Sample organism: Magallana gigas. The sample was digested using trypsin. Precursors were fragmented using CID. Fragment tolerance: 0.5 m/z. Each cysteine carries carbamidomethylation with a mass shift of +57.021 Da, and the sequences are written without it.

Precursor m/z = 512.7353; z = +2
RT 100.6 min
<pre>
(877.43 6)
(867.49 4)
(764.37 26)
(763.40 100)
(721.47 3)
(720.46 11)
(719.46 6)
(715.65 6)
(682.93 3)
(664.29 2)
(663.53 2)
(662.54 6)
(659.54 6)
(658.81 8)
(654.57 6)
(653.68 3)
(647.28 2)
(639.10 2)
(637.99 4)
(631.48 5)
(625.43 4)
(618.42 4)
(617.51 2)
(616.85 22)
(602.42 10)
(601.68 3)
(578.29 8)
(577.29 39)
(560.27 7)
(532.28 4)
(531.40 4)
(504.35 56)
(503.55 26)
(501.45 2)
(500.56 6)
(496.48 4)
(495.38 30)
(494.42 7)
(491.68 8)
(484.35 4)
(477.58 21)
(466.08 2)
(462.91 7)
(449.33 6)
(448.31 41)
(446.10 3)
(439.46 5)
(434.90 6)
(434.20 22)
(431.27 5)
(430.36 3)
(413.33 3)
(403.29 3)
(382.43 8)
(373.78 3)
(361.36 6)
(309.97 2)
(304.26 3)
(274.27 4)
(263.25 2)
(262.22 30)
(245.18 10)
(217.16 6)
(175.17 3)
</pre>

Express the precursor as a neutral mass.
Neutral mass: 1023.456 Da; formula: (m/z − 1.00728) × 2.

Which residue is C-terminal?
Arginine (R).

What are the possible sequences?
1) FNWESWR: 99%

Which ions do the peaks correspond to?
175.17 -> y_1 | 245.18 -> b_2-NH3 | 262.22 -> b_2 | 361.36 -> y_2 | 382.43 -> y_5^2 | 448.31 -> y_3 | 449.33 -> y_3+i | 503.55 -> precursor-H2O^2 | 577.29 -> y_4 | 578.29 -> y_4+i | 647.28 -> b_5-NH3 | 664.29 -> b_5 | 763.40 -> y_5 | 764.37 -> y_5+i | 877.43 -> y_6

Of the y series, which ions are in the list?
y1, y2, y3, y4, y5 and y6.